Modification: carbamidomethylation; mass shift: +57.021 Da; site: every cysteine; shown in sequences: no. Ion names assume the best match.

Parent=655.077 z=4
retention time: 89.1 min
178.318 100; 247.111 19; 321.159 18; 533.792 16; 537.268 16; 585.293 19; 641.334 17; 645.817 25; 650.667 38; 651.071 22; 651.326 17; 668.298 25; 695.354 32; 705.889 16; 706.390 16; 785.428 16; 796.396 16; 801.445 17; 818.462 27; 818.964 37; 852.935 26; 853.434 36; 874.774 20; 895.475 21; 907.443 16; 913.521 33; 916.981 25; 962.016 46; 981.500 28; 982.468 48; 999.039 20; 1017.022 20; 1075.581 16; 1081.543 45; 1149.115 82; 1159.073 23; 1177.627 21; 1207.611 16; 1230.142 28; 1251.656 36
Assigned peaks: 668.298 is y6, 796.396 is z21³⁺, 585.293 is b15³⁺, 650.667 is b17³⁺ +PV, 533.792 is c9²⁺
Match: VDKHGQVVWLEANYNPVYDASGR
Assignment confidence: 0.60
Other possibilities: none found
Observed mass: 2616.279 Da

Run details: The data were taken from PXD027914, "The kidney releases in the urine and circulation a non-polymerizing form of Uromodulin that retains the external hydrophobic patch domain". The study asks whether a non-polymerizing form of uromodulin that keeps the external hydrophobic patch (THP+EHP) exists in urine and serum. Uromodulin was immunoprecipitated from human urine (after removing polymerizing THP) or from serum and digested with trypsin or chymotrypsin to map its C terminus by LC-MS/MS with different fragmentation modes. Conditions of this sample: organism: Homo sapiens; method: Orbitrap Fusion Lumos, trypsin digest, EThcD. Proteolysis: trypsin. Fragment ions were generated by EThcD.